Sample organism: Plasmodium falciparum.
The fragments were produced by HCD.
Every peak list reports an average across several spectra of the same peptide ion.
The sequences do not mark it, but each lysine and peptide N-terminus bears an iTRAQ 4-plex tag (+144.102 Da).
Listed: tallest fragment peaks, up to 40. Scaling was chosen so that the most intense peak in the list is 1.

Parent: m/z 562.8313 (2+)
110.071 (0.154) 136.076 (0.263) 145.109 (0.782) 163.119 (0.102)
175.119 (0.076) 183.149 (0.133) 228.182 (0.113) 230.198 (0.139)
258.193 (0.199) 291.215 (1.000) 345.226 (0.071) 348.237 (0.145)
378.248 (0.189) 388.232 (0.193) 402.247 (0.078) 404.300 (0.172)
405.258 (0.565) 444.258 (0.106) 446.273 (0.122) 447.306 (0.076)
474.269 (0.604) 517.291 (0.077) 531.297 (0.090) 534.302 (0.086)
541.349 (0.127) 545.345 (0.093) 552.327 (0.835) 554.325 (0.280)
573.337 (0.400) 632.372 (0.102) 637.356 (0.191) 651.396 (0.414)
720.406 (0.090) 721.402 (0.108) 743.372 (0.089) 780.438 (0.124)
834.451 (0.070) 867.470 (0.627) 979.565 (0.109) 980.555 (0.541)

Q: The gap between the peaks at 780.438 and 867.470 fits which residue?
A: For a gap of 87.032, the match is serine (S), with residue mass 87.032.

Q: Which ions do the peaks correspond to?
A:
145.109: tag ion
230.198: a1
258.193: b1
291.215: y1
345.226: b2
388.232: y2-NH3
405.258: y2
446.273: a3
474.269: b3
545.345: a4
552.327: y3
573.337: b4
651.396: y4
720.406: b5
780.438: y5
834.451: b6
867.470: y6

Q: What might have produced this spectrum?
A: LSEVFNK
Reliability: 99%

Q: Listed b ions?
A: b1, b2, b3, b4, b5 and b6.

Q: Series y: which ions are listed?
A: y1, y2, y3, y4, y5 and y6.